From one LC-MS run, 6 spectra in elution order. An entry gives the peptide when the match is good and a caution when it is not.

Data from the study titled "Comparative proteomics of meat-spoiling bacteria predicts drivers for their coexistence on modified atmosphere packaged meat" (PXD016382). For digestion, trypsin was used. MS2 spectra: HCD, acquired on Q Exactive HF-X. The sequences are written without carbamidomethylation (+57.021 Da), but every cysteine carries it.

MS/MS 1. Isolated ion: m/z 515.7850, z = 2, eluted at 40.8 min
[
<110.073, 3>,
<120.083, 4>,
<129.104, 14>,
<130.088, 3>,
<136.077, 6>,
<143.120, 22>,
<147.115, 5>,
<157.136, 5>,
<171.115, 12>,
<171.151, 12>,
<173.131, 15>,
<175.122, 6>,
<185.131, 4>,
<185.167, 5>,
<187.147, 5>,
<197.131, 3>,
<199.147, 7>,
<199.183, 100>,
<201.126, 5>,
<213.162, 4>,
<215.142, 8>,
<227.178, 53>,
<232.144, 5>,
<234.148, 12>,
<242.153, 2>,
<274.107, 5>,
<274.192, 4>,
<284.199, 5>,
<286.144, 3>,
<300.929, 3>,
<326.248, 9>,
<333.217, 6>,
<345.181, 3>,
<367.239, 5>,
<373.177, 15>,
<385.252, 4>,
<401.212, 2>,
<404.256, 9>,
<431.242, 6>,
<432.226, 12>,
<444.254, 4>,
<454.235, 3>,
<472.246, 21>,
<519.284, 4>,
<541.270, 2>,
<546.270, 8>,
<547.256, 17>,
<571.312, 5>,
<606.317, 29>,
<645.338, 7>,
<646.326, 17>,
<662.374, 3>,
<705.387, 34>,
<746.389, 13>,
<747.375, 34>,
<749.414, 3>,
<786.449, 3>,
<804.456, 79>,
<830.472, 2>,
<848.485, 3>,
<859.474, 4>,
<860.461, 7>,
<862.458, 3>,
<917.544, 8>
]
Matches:
* GLITVDAQ(deam)GR | good
Precursor mass error: +9.7 ppm
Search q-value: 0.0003
Peaks accounted for: {"143.12": "a2", "171.12": "b2", "175.12": "y1", "232.14": "y2", "284.20": "b3", "367.24": "b4-H2O", "385.25": "b4", "432.23": "y4", "547.26": "y5", "646.33": "y6", "747.38": "y7", "860.46": "y8"}

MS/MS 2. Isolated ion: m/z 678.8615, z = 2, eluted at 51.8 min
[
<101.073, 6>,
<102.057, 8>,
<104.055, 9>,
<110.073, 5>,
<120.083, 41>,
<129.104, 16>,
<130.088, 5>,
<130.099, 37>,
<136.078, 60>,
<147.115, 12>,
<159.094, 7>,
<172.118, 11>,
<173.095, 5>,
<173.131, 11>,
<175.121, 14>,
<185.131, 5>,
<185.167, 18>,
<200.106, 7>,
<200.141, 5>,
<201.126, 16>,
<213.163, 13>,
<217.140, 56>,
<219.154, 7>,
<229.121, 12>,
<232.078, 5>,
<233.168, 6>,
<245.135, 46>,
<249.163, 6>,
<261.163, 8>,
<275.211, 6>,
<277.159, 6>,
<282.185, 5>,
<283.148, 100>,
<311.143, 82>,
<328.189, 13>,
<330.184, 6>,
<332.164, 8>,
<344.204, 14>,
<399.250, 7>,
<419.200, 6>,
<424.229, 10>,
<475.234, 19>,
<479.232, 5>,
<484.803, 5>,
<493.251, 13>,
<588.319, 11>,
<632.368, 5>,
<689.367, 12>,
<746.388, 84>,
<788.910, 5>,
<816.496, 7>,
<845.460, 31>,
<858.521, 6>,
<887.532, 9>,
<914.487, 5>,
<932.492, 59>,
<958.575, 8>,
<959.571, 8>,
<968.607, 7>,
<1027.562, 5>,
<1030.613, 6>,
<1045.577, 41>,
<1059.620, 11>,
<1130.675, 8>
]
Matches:
* YFLSVGTLGNER selected as M+1 | firm
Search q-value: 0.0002
Protein match: AAA family ATPase (RAK27_15585, A0AAW9JU43)
Peaks accounted for: {"102.06": "immonium E", "120.08": "immonium F", "136.08": "immonium Y", "173.13": "internal LS-CO", "175.12": "y1", "201.13": "internal LS", "233.17": "internal FL-CO", "261.16": "internal FL", "283.15": "a2", "311.14": "b2", "424.23": "b3", "475.23": "y4", "493.25": "b4-H2O", "588.32": "y5", "689.37": "y6", "746.39": "y7", "845.46": "y8", "914.49": "y9-H2O", "932.49": "y9", "1027.56": "y10-H2O", "1045.58": "y10"}

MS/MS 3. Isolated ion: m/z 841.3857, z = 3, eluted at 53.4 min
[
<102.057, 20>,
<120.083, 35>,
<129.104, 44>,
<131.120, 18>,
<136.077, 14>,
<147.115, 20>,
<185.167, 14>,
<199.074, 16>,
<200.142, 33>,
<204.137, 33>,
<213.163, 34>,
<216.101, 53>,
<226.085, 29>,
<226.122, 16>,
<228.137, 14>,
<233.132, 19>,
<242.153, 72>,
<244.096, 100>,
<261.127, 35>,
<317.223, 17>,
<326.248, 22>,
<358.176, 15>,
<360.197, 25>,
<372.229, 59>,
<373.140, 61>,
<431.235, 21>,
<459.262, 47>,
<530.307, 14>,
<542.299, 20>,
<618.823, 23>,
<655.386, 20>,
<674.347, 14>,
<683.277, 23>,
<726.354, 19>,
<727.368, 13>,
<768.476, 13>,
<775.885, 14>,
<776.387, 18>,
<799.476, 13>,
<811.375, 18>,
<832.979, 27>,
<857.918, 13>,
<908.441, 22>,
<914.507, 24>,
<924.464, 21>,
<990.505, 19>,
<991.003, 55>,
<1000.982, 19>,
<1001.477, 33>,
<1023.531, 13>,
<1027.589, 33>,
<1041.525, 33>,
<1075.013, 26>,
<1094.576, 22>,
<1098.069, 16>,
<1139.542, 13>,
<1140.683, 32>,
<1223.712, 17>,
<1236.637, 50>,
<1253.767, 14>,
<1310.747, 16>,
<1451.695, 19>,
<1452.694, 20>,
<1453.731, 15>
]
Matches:
* NEEFGETYVGFENHN(deam)GMTFLGK selected as M+1 | speculative
* NEEFGETYVGFEN(deam)HNGMTFLGK selected as M+1 | speculative
* NEEFGETYVGFENHNGMTFLGK selected as M+2 | speculative
Peaks accounted for (best match): {"102.06": "immonium E", "120.08": "immonium F", "129.10": "y1-H2O", "136.08": "immonium Y", "147.12": "y1", "204.14": "y2", "216.10": "a2", "226.09": "b2-H2O", "244.10": "b2", "317.22": "y3", "373.14": "b3", "857.92": "y15++", "908.44": "y16++", "1075.01": "y19++"}

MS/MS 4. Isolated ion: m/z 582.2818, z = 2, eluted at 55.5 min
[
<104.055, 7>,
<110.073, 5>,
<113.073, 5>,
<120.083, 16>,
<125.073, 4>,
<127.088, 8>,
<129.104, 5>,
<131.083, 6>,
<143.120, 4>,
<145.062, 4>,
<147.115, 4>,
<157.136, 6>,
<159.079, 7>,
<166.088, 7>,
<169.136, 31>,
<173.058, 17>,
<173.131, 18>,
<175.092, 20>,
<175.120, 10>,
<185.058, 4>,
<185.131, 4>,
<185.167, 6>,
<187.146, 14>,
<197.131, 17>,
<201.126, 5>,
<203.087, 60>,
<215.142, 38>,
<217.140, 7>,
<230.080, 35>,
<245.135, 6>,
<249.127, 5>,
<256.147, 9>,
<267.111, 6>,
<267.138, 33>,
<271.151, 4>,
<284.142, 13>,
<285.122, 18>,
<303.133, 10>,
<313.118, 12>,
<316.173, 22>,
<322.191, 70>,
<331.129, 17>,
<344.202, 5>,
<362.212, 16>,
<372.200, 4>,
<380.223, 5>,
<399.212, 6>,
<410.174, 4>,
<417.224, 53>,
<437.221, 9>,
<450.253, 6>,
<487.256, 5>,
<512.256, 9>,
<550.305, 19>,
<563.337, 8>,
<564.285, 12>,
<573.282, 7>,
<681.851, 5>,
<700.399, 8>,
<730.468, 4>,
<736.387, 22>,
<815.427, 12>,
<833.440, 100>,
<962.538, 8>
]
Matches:
* N(deam)GGTPWLDFR | firm
Precursor mass error: +7.1 ppm
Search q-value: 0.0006
Peaks accounted for: {"120.08": "immonium F", "131.08": "internal GT-CO", "145.06": "a2", "159.08": "internal GT", "173.06": "b2", "175.12": "y1", "230.08": "b3", "256.15": "internal PW-CO", "284.14": "internal PW", "303.13": "a4", "313.12": "b4-H2O", "322.19": "y2", "331.13": "b4", "410.17": "b5-H2O", "417.22": "y6++", "437.22": "y3", "487.26": "y8-H2O++", "512.26": "internal PWLD", "550.31": "y4", "573.28": "precursor-H2O++", "736.39": "y5", "815.43": "y6-H2O", "833.44": "y6"}

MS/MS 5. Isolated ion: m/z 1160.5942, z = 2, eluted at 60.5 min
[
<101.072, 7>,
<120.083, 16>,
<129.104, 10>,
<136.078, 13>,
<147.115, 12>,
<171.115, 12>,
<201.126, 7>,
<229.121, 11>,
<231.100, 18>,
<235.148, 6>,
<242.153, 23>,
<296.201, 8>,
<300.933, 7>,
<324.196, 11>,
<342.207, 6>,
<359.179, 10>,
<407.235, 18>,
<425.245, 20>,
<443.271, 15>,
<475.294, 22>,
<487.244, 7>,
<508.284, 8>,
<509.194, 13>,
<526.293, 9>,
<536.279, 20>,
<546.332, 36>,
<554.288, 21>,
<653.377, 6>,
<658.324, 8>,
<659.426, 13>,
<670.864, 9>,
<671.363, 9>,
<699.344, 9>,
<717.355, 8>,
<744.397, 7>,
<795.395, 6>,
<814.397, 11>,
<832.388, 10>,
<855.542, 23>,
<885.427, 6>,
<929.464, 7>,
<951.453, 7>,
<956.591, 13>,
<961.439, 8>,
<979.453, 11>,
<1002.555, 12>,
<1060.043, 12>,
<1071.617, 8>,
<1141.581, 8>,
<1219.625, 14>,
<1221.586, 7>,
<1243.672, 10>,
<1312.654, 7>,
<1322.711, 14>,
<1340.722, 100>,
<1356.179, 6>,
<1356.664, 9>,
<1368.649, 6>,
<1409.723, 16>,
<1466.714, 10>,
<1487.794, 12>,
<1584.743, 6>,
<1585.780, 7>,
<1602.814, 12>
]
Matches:
* MVQAGIYFPTVNIGAMGYTTGK selected as M+1 | tentative
Peaks accounted for: {"101.07": "immonium Q", "120.08": "immonium F", "129.10": "y1-H2O", "136.08": "immonium Y", "147.12": "y1", "359.18": "b3", "487.24": "b5", "885.43": "y9", "1409.72": "y14"}

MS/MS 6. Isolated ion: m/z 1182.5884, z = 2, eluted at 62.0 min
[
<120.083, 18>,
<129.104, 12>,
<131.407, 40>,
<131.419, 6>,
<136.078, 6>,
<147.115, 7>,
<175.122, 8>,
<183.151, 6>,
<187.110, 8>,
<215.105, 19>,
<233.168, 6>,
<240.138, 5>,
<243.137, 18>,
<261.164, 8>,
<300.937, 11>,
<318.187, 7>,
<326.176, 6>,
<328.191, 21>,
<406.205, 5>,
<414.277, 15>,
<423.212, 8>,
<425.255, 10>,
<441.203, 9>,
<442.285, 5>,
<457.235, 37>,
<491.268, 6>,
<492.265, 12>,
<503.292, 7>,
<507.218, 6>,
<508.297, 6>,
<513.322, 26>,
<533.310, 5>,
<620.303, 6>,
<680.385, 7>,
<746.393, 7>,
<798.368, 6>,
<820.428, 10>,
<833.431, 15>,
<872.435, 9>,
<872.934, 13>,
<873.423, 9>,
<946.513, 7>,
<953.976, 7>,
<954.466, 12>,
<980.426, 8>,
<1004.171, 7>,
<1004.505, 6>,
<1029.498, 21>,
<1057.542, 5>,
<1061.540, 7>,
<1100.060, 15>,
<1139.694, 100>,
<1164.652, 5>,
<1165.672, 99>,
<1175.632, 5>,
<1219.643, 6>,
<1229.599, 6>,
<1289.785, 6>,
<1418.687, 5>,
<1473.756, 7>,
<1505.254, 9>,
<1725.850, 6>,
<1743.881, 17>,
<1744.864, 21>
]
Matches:
* DVIEYPIDDELDISGWDLQK selected as M+1 | firm
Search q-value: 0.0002
Protein match: Nucleotidyltransferase domain-containing protein (RAK27_13070, A0AAW9JY81)
Peaks accounted for: {"129.10": "y1-H2O", "136.08": "immonium Y", "147.12": "y1", "187.11": "a2", "215.11": "b2", "326.18": "internal PID", "328.19": "b3", "406.21": "internal IEY", "441.20": "internal PIDD", "457.24": "b4", "503.29": "y4", "620.30": "b5", "746.39": "y6", "833.43": "y7", "872.44": "y15++", "872.93": "y15++ isotope", "946.51": "y8", "953.98": "y16++", "1061.54": "y9", "1418.69": "y12", "1725.85": "y15-H2O", "1743.88": "y15"}